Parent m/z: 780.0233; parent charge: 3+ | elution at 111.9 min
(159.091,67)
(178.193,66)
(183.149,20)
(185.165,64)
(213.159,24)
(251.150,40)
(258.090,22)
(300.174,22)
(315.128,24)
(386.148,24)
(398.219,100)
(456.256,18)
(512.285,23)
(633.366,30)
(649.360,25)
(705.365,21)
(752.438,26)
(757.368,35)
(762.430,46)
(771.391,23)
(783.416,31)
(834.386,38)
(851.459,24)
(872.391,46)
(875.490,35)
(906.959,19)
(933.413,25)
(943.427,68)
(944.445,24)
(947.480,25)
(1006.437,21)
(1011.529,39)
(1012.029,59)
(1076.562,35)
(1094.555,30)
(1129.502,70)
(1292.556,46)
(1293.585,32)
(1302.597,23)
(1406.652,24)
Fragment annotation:
- 456.256: y4
- 757.368: y6
- 872.391: y7
- 943.427: y8
- 1129.502: y9
- 1292.556: y10
- 213.159: b2
- 933.413: b8
- 185.165: a2
- 386.148: int. PC(cam)Q
- 159.091: imm. W
ID: VLDPC(cam)QGYLYWADWDTHAK, probability 0.90
Modifications: carbamidomethylation on C5
Calculated mass: 2337.0525 Da
Mass error: -1.9 ppm
Matched intensity: 34%
Source protein: Low-density lipoprotein receptor-related protein 2 (LRP2, P98164)
Organism: Homo sapiens
Termini: one end was not made by the enzyme

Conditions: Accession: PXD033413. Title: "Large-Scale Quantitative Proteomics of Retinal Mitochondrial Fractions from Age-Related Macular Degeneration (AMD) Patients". Sample origin: Homo sapiens. Recorded for this sample: material: retinal pigment epithelium, organelle-enriched fraction; clinical group: early AMD (Minnesota Grading System stage 2). The enzyme used for digestion was trypsin. Instrument used: Orbitrap Fusion Lumos.